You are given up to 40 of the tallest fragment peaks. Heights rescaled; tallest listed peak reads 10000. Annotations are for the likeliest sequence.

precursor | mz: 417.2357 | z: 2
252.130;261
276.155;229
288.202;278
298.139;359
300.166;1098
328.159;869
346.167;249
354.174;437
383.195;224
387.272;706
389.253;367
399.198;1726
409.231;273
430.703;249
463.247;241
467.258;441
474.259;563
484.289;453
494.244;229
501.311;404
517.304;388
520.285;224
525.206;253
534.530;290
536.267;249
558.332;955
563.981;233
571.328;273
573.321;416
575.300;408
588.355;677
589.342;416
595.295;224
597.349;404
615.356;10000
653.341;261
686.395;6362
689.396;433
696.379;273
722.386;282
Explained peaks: 288.202 [y(2)+ +IR], 387.272 [y(3)+ +V], 501.311 [y(4)+ +N], 558.332 [y(5)+ +G], 615.356 [y(6)+ +G], 686.395 [y(7)+ +A], 484.289 [y(4)-NH3+], 328.159 [int(GGNV)]
Sequences that fit: {"FAGGNVIR": 0.99}
Modified residues: none
Elemental formula: C37H60N12O10
Matched intensity: 61%
Backbone bonds with an ion: 6 of 7
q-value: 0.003
Species: Caulobacter vibrioides
Observed mass: 832.457 Da
Cleavage: one end was not made by the enzyme
Order not shown by the fragments: I7-R8

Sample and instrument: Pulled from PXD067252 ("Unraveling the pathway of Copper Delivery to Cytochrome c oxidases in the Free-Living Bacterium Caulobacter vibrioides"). Sample from Caulobacter vibrioides NA1000. Sample conditions: strain: NA1000; material: whole cells. Proteins were cut into peptides with trypsin. What were the spectra measured on? timsTOF Pro.